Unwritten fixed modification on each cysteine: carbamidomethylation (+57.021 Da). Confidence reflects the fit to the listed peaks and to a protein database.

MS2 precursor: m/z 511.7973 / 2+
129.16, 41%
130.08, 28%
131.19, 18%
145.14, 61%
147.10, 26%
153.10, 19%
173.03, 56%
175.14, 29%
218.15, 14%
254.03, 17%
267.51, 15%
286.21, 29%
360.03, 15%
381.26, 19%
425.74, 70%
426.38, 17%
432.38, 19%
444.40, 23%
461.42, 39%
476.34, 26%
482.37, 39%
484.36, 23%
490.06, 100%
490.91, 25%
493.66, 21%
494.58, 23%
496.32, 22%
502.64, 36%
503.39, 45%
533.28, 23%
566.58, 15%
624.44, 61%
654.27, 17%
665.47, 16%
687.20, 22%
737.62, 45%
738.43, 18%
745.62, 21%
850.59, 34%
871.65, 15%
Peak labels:
  147.10 y1 +K
  218.15 y2 +A
  381.26 y3 +Y
  496.32 y4 +D
  624.44 y5 +K
  737.62 y6 +I
  850.59 y7 +L
  425.74 y7++
  461.42 y8++ +A
  173.03 b2 +TA
  286.21 b3 +L
  129.16 y1-H2O
  145.14 a2
  502.64 parent-H2O++
  738.43 y6 13C
First choice: TALIKDYAK
Estimated probability: 0.99
Calculated monoisotopic mass: 1021.5808 Da
Precursor error: -0.7 ppm
Explained intensity: 48%
Taxon: Methylorubrum extorquens
Residues the ladder does not order: none

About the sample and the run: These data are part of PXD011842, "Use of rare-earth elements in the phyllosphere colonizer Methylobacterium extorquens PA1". Material from Methylorubrum extorquens PA1 was analysed. Sample conditions: strain: PA1; material: bacterial cells. enzyme=trypsin. Instrument = Orbitrap Fusion; fragmentation = HCD. Expect fragment mass errors of up to 0.5 m/z.